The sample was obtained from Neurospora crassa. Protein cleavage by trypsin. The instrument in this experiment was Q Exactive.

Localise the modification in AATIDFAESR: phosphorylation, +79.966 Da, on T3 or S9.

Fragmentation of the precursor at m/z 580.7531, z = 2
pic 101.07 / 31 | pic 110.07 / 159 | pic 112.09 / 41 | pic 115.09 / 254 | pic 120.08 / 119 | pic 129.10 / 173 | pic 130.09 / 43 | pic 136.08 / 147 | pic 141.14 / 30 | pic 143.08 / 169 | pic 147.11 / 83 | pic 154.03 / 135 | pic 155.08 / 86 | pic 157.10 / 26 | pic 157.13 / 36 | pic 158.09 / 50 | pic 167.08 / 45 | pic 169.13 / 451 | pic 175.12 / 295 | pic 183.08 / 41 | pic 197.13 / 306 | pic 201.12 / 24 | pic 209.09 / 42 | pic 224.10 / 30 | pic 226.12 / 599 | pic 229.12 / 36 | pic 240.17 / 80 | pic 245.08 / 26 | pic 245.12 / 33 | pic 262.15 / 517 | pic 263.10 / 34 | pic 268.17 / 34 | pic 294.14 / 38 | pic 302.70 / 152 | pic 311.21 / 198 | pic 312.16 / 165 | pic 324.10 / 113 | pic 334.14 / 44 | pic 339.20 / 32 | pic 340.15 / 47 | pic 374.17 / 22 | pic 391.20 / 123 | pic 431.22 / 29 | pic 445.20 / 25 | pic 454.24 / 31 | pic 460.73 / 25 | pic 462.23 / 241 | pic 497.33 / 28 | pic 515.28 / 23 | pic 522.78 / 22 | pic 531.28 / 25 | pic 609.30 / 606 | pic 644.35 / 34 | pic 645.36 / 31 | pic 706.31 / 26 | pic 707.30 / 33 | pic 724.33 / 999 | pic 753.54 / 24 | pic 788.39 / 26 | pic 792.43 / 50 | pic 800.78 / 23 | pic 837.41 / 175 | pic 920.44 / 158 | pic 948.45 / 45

Site = T3; peptide = AAT[+79.9663]IDFAESR. A modification at T3 accounts for y2 at 262.15, y5 at 609.30 and y6 at 724.33, whereas one at S9 does not.

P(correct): 99%
Interpreted peaks: immonium R-17 at 112.09; a2 at 115.09; immonium F at 120.08; b2 at 143.08; y1-17 at 158.09; y1 at 175.12; int. ID-28 at 201.12; b3-98 at 226.12; int. ID at 229.12; y2-17 at 245.12; y2 at 262.15; int. DF at 263.10; b3 at 324.10; int. DFA at 334.14; b4-98 at 339.20; y3 at 391.20; y4-17 at 445.20; y8-98(2+) at 460.73; y4 at 462.23; y5 at 609.30; y6-18 at 706.31; y6-17 at 707.30; y6 at 724.33; y7 at 837.41